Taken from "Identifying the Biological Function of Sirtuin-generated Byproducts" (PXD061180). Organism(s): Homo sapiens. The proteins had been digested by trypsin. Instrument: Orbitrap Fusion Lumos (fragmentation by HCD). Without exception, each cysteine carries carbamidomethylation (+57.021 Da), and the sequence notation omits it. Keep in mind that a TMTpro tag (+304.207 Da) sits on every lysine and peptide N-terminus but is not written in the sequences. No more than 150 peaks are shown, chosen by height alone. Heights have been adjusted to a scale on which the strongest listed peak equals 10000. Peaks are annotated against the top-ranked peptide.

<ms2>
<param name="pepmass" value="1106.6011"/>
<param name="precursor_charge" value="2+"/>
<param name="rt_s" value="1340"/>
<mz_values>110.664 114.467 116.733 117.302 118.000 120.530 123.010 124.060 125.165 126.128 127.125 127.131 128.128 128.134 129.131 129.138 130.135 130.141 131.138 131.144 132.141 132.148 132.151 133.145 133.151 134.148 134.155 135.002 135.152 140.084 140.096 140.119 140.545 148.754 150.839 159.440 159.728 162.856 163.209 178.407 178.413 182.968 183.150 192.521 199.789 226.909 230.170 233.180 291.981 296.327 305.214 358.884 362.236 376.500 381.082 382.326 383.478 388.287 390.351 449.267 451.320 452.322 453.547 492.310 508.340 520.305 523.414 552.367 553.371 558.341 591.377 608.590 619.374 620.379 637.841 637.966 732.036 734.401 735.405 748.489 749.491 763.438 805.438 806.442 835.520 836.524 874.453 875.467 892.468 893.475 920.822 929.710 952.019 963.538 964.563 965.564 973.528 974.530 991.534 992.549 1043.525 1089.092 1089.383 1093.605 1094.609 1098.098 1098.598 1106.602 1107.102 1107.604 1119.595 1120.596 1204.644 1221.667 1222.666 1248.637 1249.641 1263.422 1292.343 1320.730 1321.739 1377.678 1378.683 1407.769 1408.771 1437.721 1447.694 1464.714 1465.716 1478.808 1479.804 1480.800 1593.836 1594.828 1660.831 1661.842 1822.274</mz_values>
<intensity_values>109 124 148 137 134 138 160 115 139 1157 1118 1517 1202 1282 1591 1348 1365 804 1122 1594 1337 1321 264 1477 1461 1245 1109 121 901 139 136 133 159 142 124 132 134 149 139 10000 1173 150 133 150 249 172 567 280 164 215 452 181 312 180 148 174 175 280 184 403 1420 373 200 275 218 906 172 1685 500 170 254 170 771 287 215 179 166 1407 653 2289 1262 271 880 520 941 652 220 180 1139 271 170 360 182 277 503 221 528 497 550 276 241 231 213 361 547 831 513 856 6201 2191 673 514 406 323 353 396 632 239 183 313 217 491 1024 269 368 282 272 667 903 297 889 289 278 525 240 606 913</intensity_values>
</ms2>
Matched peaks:
126.128: reporter ion
127.125: reporter ion
127.131: reporter ion
128.128: reporter ion
128.134: reporter ion
129.131: reporter ion
129.138: reporter ion
130.135: reporter ion
130.141: reporter ion
131.138: reporter ion
131.144: reporter ion
132.141: reporter ion
132.148: reporter ion
132.151: reporter ion
133.145: reporter ion
133.151: reporter ion
134.148: reporter ion
134.155: reporter ion
135.152: reporter ion
305.214: whole tag
362.236: b1+
449.267: b2+
451.320: y1+
452.322: y1+ isotope
492.310: a3+
520.305: b3+
552.367: y2+
553.371: y2+ isotope
591.377: a4+
619.374: b4+
620.379: b4+ isotope
734.401: b5+
735.405: b5+ isotope
748.489: y4+
749.491: y4+ isotope
805.438: b6+
806.442: b6+ isotope
835.520: y5+
836.524: y5+ isotope
874.453: b7-H2O+
892.468: b7+
893.475: b7+ isotope
963.538: a8+
964.563: y6+
965.564: y6+ isotope
973.528: b8-H2O+
974.530: b8-H2O+ isotope
991.534: b8+
1093.605: y7+
1106.602: precursor++
1119.595: b9+
1120.596: b9+ isotope
1204.644: y8-NH3+
1221.667: y8+
1222.666: y8+ isotope
1248.637: b10+
1320.730: y9+
1321.739: y9+ isotope
1377.678: b11+
1407.769: y10+
1408.771: y10+ isotope
1447.694: b12-NH3+
1464.714: b12+
1465.716: b12+ isotope
1478.808: y11+
1593.836: y12+
1594.828: y12+ isotope
1660.831: b14+
Candidate: GSAVDASVQEESPVTK
Confidence: 99%
Alternative assignments: none
Modified residues: only the fixed ones; Calculated mass: 2211.1880 Da; Precursor mass error: -0.2 ppm; Backbone bonds with an ion: 14 of 15; Observed mass: 2211.188 Da